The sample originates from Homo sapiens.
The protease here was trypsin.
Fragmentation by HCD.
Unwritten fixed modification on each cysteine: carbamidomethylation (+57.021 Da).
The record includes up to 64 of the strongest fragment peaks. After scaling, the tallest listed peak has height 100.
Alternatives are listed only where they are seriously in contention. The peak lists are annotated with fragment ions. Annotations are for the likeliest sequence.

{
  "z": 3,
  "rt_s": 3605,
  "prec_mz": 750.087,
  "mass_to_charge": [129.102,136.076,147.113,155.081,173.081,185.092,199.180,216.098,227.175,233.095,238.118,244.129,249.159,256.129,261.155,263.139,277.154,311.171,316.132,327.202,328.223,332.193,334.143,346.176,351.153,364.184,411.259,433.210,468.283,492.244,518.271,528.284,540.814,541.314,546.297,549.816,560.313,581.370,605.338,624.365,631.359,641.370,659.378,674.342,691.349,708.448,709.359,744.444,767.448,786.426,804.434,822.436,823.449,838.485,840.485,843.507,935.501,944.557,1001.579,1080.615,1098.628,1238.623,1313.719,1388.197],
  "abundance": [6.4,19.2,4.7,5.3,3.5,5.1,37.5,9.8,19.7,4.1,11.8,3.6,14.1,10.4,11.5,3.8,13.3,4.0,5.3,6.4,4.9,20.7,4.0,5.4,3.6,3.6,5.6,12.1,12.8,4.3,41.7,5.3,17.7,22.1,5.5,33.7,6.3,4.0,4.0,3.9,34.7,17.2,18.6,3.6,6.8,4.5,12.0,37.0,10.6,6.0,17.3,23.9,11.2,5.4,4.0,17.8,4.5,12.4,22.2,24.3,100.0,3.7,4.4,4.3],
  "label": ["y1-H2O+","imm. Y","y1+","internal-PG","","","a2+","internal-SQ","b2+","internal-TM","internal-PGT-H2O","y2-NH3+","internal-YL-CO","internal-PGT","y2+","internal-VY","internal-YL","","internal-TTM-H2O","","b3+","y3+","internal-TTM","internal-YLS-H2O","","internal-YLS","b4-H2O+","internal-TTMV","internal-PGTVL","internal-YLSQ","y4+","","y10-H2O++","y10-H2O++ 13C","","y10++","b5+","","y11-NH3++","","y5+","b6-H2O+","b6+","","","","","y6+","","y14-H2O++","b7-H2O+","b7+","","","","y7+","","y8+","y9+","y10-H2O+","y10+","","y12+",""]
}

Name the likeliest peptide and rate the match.
LLTTMVYLSQPGTVLLWANK - 0.99

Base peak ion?
Ion: y10+. m/z: 1098.628. Corresponds to the last 10 residues (PGTVLLWANK), charge 1+.

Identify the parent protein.
Protein-lysine methyltransferase METTL21C (METTL21C, Q5VZV1), residues 205 to 224.